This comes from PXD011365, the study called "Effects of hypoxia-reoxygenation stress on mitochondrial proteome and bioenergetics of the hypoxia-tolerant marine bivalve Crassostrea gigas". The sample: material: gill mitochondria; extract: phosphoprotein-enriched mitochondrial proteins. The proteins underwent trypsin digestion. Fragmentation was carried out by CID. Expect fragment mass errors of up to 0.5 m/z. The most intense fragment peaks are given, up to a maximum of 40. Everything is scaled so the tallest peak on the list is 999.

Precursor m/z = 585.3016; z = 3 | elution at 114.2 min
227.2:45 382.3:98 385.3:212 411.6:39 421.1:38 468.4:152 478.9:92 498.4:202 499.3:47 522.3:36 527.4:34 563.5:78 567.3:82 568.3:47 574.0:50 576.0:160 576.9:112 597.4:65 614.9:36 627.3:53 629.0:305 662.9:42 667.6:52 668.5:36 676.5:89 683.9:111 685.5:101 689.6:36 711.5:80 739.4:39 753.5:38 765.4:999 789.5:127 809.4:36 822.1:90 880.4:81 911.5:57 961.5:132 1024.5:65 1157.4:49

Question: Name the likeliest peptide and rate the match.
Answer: FTGDPYQAYNVLPLR
Certainty: 0.99

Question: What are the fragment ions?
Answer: 385.3 y3; 421.1 b4; 498.4 y4; 499.3 y4 M+1; 522.3 b9²⁺; 597.4 y5; 629.0 b11²⁺; 667.6 y11²⁺; 676.5 b12-H2O²⁺; 685.5 b12²⁺; 711.5 y6; 753.5 y13²⁺; 809.4 b7; 880.4 b8; 1157.4 b10

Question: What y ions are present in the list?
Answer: y3, y4, y5, y6, y11 and y13.

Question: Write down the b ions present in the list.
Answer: b4, b7, b8, b9, b10, b11 and b12.

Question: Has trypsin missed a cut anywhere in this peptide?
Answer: No, none.

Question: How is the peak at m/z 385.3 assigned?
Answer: The signal at m/z 385.3 is annotated y3: the last 3 residues (PLR), charge 1+.